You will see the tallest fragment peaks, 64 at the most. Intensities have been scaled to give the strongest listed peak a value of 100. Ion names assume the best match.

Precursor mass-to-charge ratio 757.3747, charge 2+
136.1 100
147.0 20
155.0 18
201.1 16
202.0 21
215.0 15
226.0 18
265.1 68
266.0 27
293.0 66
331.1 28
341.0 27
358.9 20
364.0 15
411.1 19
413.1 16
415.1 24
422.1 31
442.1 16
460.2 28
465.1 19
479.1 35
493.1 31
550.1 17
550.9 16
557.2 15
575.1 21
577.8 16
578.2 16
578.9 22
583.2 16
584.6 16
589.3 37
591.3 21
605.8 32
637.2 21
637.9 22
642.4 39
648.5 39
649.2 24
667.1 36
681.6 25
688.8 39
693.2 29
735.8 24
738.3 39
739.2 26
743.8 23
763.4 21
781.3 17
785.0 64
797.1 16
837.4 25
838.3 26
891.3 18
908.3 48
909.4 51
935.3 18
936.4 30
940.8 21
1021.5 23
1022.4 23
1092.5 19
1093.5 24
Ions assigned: {"y1": 147.0, "a2": 265.1, "b2": 293.0, "y3": 331.1, "b3": 422.1, "y4": 460.2, "a4": 465.1, "b4": 493.1, "y5-H2O": 557.2, "y5": 575.1, "a5": 578.2, "y6": 738.3, "y7": 837.4, "y8": 908.3, "y9": 1021.5, "y10": 1092.5}
ID: YEEAIAVYDEAIK
Certainty: 0.99
PTMs: none; Chemical formula: C69H104N14O24; Monoisotopic mass: 1512.7348 Da; Precursor error: +0.0 ppm; Backbone bonds with an ion: 10 of 12; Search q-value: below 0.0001; Taxon: Trichodesmium erythraeum

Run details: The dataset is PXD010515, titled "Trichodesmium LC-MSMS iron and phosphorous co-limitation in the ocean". The biological source of the sample is Trichodesmium erythraeum IMS101. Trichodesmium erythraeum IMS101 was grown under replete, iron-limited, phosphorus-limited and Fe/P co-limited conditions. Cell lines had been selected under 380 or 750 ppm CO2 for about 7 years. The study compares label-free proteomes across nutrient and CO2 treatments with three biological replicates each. Sample conditions: strain: IMS101. Protein cleavage by trypsin. The data come from Orbitrap Fusion. Fragment tolerance: 0.5 m/z.